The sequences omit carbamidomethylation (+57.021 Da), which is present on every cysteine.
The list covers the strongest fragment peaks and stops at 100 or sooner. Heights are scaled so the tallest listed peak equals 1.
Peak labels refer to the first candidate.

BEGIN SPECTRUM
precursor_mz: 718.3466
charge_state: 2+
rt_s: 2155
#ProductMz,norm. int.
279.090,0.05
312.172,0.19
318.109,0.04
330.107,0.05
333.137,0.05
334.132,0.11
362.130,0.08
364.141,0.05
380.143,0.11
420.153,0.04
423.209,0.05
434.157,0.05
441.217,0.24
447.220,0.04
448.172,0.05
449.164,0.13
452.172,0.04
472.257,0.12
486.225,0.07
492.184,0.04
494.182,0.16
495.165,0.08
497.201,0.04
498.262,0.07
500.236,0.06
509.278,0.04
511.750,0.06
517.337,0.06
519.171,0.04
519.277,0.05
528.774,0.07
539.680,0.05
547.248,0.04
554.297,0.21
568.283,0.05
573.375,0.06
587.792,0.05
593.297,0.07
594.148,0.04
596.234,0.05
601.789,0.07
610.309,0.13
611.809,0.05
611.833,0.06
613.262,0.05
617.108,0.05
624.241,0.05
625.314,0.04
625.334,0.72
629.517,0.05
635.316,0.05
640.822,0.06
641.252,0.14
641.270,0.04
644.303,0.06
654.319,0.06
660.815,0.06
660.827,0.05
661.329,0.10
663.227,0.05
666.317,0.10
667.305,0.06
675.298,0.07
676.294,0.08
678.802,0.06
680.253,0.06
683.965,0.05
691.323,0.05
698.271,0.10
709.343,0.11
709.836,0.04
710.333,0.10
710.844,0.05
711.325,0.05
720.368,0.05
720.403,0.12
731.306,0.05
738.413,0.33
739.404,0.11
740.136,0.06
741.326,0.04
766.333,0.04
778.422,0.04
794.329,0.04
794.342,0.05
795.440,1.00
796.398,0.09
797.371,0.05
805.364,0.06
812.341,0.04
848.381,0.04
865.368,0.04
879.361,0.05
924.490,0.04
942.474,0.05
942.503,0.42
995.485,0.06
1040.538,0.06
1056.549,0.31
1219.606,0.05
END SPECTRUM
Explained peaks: y2 312.172; y3 441.217; y4 554.297; y5 625.334; y6 738.413; y7 795.440; y8 942.503; y9 1056.549; y9^2 528.774; y10 1219.606; y10^2 610.309; y11^2 660.827; b3 380.143; b4 494.182; b5 641.252; b6 698.271; b9 995.485; y3-H2O 423.209; y6-H2O 720.403; y7-NH3 778.422; y8-H2O 924.490; y10-NH3^2 601.789; b3-H2O 362.130; b6-H2O 680.253; b7-NH3 794.329; b8-NH3 865.368; precursor-H2O^2 709.343; precursor-NH3^2 709.836
Call: DTYNFGIALEHR (0.99)
Chemical formula: C64H94N18O20
Calculated monoisotopic mass: 1434.6892 Da
Mass error: -7.3 ppm
Explained intensity: 55%
Bond coverage: 10 of 11
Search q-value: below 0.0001
Measured neutral mass: 1434.679 Da
Peptide ends: one end was not made by the enzyme
Order not fixed by the main ion series: H11-R12

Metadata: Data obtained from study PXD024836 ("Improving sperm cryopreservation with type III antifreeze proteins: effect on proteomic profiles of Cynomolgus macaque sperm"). Conditions of this sample: organism: Macaca fascicularis; material: sperm. Protease for the digest: trypsin. Recorded on timsTOF Pro.